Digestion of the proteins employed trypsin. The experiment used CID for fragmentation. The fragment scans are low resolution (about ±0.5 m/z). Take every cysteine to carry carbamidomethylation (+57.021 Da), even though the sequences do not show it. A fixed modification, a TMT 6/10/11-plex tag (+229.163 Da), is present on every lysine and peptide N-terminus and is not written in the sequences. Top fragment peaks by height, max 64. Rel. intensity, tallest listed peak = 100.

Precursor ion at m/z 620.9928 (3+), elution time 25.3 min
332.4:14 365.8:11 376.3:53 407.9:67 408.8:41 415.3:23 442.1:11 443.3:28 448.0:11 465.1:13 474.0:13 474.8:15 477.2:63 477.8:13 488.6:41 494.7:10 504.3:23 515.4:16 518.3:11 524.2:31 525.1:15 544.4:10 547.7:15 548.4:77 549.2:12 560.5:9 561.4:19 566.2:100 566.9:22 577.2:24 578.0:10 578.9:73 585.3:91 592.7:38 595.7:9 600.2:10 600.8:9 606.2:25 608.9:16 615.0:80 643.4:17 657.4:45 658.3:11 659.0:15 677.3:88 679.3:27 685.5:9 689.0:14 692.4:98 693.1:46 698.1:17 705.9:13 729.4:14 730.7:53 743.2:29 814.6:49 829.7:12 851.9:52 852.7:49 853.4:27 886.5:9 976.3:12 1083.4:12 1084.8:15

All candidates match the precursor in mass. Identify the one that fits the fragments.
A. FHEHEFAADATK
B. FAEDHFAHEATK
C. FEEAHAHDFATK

B = FAEDHFAHEATK. A count of matched b and y ions gives 9 for A, 20 for B and 9 for C.

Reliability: 0.99
Peak labels:
* 376.3 = y1
* 407.9 = y5 2+
* 415.3 = b5 2+
* 443.3 = y6 2+
* 477.2 = y2
* 488.6 = b6 2+
* 515.4 = b7-H2O 2+
* 524.2 = b7 2+
* 548.4 = y3
* 577.2 = b3
* 578.0 = b3 13C
* 585.3 = y8 2+
* 592.7 = b8 2+
* 615.0 = parent-H2O 3+
* 657.4 = b9 2+
* 677.3 = y4
* 692.4 = b4
* 693.1 = b10 2+
* 743.2 = y11 2+ or b11 2+
* 814.6 = y5